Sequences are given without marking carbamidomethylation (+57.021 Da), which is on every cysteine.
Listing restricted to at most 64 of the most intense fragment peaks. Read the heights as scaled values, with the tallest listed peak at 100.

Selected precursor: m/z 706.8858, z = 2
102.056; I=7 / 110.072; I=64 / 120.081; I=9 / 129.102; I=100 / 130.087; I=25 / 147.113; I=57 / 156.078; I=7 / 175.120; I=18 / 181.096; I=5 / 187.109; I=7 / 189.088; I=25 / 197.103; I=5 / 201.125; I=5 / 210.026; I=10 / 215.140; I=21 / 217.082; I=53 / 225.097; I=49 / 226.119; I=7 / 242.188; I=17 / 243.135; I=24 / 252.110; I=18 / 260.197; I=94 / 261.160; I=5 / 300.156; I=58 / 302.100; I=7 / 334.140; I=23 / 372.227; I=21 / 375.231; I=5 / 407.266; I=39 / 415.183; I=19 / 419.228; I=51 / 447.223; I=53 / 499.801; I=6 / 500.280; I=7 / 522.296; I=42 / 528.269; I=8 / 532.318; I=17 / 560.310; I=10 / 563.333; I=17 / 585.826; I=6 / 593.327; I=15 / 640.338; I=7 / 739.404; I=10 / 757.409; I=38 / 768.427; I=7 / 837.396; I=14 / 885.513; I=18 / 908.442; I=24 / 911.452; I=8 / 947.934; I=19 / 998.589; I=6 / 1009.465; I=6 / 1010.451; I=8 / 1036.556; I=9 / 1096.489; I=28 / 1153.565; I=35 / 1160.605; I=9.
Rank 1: LEGDLKGPEVDIK
ID confidence: 99%
Other contenders: none found
Modifications: none
Calculated mass: 1411.7559 Da
Error: +0.8 ppm
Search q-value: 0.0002
Source protein: Neuroblast differentiation-associated protein AHNAK (AHNAK, Q09666)
Protein positions: 3568-3580
Taxon: Homo sapiens
Precursor neutral mass: 1411.757 Da
Annotation:
- 147.113: y1 +K
- 260.197: y2 +I
- 375.231: y3 +D
- 757.409: y7
- 885.513: y8 +K
- 998.589: y9 +L
- 499.801: y9++
- 585.826: y11++ +GD
- 243.135: b2 +LE
- 300.156: b3 +G
- 415.183: b4 +D
- 528.269: b5 +L
- 1153.565: b11
- 129.102: y1-H2O
- 130.087: y1-NH3
- 242.188: y2-H2O
- 739.404: y7-H2O
- 215.140: a2
- 302.100: int(EGD)
- 102.056: immonium E

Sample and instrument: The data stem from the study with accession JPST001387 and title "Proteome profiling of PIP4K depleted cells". The biological source of the sample is Homo sapiens. Sample conditions: strain: U2OS; material: cells. Protein digestion was performed with trypsin. Measurements were performed with Q Exactive as the instrument.